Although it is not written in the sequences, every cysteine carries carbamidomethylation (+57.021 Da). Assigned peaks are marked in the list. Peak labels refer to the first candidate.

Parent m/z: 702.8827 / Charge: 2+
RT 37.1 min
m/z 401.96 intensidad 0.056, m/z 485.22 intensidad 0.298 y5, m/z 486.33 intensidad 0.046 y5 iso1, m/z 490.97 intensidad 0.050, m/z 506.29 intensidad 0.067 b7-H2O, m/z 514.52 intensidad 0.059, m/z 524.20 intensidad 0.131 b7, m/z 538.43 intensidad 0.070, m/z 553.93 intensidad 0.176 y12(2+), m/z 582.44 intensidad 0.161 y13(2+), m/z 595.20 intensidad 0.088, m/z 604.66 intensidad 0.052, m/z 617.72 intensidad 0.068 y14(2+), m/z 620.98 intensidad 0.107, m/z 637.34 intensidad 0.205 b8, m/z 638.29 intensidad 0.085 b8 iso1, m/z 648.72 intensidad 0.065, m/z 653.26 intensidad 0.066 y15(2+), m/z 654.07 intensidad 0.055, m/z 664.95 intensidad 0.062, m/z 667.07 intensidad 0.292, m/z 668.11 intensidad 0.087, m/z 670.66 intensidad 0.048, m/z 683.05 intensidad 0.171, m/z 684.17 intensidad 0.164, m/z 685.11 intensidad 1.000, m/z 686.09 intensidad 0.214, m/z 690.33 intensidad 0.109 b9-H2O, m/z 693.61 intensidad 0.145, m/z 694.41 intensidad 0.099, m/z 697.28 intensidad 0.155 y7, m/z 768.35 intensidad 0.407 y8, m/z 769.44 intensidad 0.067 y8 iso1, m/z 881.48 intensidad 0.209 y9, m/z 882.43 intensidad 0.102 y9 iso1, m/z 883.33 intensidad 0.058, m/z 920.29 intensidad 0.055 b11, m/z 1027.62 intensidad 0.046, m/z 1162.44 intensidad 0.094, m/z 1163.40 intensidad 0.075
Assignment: VAAGPGAIAPDAPAAR
Probability: 99%
Other possibilities: none close
Modified residues: none; Elemental formula: C61H101N19O19; Calculated mass: 1403.7521 Da; Precursor error: -0.9 ppm; Explained intensity: 43%; Neutral mass: 1403.751 Da; Specificity: one end was not made by the enzyme; Order taken from the database: P5-A7, P10-D11, A12-R16

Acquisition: Digested with trypsin. The method of fragmentation was CID. Fragment tolerance: 0.5 m/z.